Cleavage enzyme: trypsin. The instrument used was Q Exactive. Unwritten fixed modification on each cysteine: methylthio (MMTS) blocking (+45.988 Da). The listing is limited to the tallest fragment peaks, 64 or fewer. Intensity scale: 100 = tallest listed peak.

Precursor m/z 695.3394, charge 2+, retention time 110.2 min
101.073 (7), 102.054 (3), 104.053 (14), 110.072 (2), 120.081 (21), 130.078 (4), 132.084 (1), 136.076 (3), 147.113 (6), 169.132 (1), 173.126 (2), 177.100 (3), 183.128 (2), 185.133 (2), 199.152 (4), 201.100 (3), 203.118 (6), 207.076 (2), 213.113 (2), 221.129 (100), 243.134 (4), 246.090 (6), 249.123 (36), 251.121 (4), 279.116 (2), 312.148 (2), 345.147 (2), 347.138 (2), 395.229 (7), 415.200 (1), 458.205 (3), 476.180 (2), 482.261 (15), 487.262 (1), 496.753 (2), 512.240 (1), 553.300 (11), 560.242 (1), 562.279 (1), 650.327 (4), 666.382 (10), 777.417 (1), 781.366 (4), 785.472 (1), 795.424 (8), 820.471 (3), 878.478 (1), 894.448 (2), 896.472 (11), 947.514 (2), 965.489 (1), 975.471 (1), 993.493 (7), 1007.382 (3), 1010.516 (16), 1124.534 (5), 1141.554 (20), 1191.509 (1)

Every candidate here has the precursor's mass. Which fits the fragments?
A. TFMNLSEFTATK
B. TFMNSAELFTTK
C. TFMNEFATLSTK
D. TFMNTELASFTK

Answer: D, TFMNTELASFTK.

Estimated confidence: 99%
Peak identities:
147.113: y1
395.229: y3
482.261: y4
553.300: y5
666.382: y6
795.424: y7
896.472: y8
1010.516: y9
1141.554: y10
249.123: b2
777.417: y7-H2O
993.493: y9-NH3
496.753: y9-H2O++
1124.534: y10-NH3
562.279: y10-H2O++
221.129: a2
243.134: int. EL
246.090: int. MN
251.121: int. FM-CO
279.116: int. FM
347.138: int. MNT
476.180: int. MNTE
102.054: Imm-E
104.053: Imm-M
120.081: Imm-F